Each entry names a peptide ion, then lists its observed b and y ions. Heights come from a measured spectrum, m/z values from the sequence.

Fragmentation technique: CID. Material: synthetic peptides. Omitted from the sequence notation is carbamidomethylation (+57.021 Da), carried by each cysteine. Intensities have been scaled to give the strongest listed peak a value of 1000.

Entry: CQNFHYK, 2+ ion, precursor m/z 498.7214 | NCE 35
147.113 = 100 <y1>
289.096 = 370 <b2>
297.655 = 40 <y4^2>
310.176 = 1000 <y2>
344.137 = 70 <b5^2>
354.677 = 50 <y5^2>
403.139 = 260 <b3>
418.706 = 90 <y6^2>
425.669 = 130 <b6^2>
447.235 = 400 <y3>
550.208 = 210 <b4>
594.303 = 210 <y4>
687.267 = 880 <b5>
708.346 = 900 <y5>
836.405 = 50 <y6>
850.330 = 550 <b6>

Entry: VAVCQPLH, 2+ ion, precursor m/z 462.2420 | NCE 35
156.077 = 40 <y1>
171.113 = 180 <b2>
270.181 = 90 <b3>
327.655 = 60 <y5^2>
366.214 = 210 <y3>
377.189 = 1000 <y6^2>
412.708 = 140 <y7^2>
430.212 = 110 <b4>
494.272 = 100 <y4>
558.270 = 80 <b5>
654.303 = 450 <y5>
655.323 = 150 <b6>
753.371 = 410 <y6>
768.407 = 40 <b7>
824.408 = 60 <y7>

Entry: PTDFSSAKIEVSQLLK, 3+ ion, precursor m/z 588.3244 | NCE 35
199.108 = 47 <b2>
260.197 = 23 <y2>
314.135 = 47 <b3>
373.281 = 23 <y3>
461.203 = 70 <b4>
465.287 = 116 <y8^2>
474.245 = 70 <b9^2>
501.340 = 47 <y4>
529.334 = 70 <y9^2>
538.767 = 70 <b10^2>
548.235 = 47 <b5>
564.853 = 70 <y10^2>
608.369 = 93 <y11^2>
635.267 = 23 <b6>
651.885 = 256 <y12^2>
687.440 = 209 <y6>
695.846 = 70 <b13^2>
706.304 = 70 <b7>
725.419 = 163 <y13^2>
752.388 = 70 <b14^2>
782.933 = 1000 <y14^2>
808.930 = 70 <b15^2>
816.483 = 302 <y7>
833.457 = 814 <y15^2>
834.399 = 233 <b8>
929.567 = 140 <y8>

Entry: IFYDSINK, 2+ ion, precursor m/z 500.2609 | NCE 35
261.156 = 370 <y2>
424.223 = 30 <b3>
443.719 = 20 <y7^2>
461.272 = 40 <y4>
539.250 = 20 <b4>
576.299 = 100 <y5>
739.362 = 1000 <y6>
853.409 = 10 <b7>
886.430 = 120 <y7>

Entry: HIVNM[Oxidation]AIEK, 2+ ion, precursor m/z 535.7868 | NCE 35
251.150 = 342 <b2>
276.155 = 49 <y2>
306.152 = 24 <b5^2>
341.671 = 12 <b6^2>
350.219 = 37 <b3>
389.239 = 12 <y3>
460.277 = 12 <y4>
464.262 = 12 <b4>
467.257 = 12 <y8^2>
607.312 = 12 <y5>
611.297 = 12 <b5>
682.334 = 61 <b6>
721.355 = 122 <y6>
795.418 = 110 <b7>
820.423 = 1000 <y7>
924.461 = 85 <b8>
933.507 = 183 <y8>

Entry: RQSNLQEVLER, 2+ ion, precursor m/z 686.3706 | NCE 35
285.167 = 34 <b2>
417.246 = 69 <y3>
428.717 = 103 <b7^2>
478.251 = 69 <b8^2>
486.242 = 103 <b4>
516.314 = 724 <y4>
599.326 = 172 <b5>
645.357 = 103 <y5>
727.385 = 207 <b6>
773.415 = 103 <y6>
856.427 = 931 <b7>
886.499 = 138 <y7>
955.496 = 517 <b8>
1000.542 = 103 <y8>
1068.580 = 379 <b9>
1087.574 = 241 <y9>
1197.622 = 1000 <b10>
1215.633 = 483 <y10>

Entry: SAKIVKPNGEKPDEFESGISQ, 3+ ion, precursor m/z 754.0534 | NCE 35
234.108 = 50 <y2>
400.255 = 30 <b4>
491.246 = 20 <y5>
499.324 = 50 <b5>
576.840 = 50 <b11^2>
620.289 = 20 <y6>
625.367 = 10 <b12^2>
627.419 = 20 <b6>
683.312 = 50 <y12^2>
711.823 = 20 <y13^2>
767.357 = 10 <y7>
817.371 = 20 <y15^2>
820.936 = 40 <b15^2>
881.418 = 10 <y16^2>
885.457 = 130 <b16^2>
896.400 = 20 <y8>
928.973 = 60 <b17^2>
930.952 = 70 <y17^2>
957.484 = 110 <b18^2>
987.494 = 90 <y18^2>
1014.026 = 1000 <b19^2>
1051.542 = 10 <y19^2>
1057.542 = 490 <b20^2>
1108.479 = 20 <y10>

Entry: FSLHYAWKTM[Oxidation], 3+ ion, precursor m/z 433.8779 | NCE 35
166.053 = 10 <y1>
235.108 = 100 <b2>
267.101 = 20 <y2>
324.661 = 20 <b5^2>
360.179 = 40 <b6^2>
395.196 = 40 <y3>
408.191 = 50 <y6^2>
476.721 = 110 <y7^2>
485.251 = 60 <b4>
517.266 = 10 <b8^2>
533.263 = 670 <y8^2>
567.790 = 80 <b9^2>
576.779 = 1000 <y9^2>
581.275 = 360 <y4>
652.312 = 70 <y5>
815.376 = 70 <y6>

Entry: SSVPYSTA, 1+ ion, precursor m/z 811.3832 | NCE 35
278.135 = 10 <y3>
534.256 = 40 <b5>
538.251 = 1000 <y5>
621.288 = 50 <b6>
637.319 = 50 <y6>
722.336 = 70 <b7>